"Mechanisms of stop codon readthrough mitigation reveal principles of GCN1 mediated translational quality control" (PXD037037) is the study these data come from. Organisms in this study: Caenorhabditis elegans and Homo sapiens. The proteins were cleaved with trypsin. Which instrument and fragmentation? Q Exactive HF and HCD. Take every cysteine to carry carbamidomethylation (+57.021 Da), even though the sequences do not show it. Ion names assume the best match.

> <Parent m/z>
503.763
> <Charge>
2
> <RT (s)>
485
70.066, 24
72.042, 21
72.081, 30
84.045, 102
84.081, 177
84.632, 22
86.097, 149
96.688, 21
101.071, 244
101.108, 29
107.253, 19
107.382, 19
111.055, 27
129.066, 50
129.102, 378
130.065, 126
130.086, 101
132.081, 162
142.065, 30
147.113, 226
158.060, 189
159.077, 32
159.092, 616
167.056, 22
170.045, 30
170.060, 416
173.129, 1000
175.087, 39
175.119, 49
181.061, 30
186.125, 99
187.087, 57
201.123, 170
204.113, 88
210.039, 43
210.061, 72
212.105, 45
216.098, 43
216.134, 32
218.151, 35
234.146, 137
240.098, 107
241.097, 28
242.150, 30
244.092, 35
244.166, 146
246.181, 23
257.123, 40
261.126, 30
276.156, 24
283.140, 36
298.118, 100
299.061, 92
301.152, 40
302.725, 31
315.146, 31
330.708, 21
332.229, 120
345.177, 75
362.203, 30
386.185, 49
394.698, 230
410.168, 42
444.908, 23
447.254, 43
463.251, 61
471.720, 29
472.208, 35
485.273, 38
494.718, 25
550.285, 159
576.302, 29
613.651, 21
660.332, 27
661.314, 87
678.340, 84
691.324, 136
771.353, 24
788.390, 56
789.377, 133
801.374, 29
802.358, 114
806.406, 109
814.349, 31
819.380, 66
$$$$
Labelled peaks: 147.113 is y1 +K; 234.146 is y2 +S; 362.203 is y3 +Q; 463.251 is y4 +T; 550.285 is y5 +S; 678.340 is y6 +Q; 806.406 is y7 +Q; 201.123 is b2 +SI; 129.102 is y1-H2O; 130.086 is y1-NH3; 216.134 is y2-H2O; 345.177 is y3-NH3; 660.332 is y6-H2O; 661.314 is y6-NH3; 788.390 is y7-H2O; 789.377 is y7-NH3; 394.698 is y7-H2O(2+); 173.129 is a2; 84.045 is immonium Q-NH3; 84.081 is immonium K-NH3; 86.097 is immonium L/I; 101.071 is immonium Q; 101.108 is immonium K
Best match: SIQQSTQSK, 99%
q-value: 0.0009
Measured neutral mass: 1005.511 Da
Stretches of unproven order: S1-I2
Further peaks fit a co-eluting peptide: WQDEDGKK, 2+, precursor 503.24. Ions: 315.146 is b2; 332.229 is y3; 447.254 is y4; 576.302 is y5; 691.324 is y6; 819.380 is y7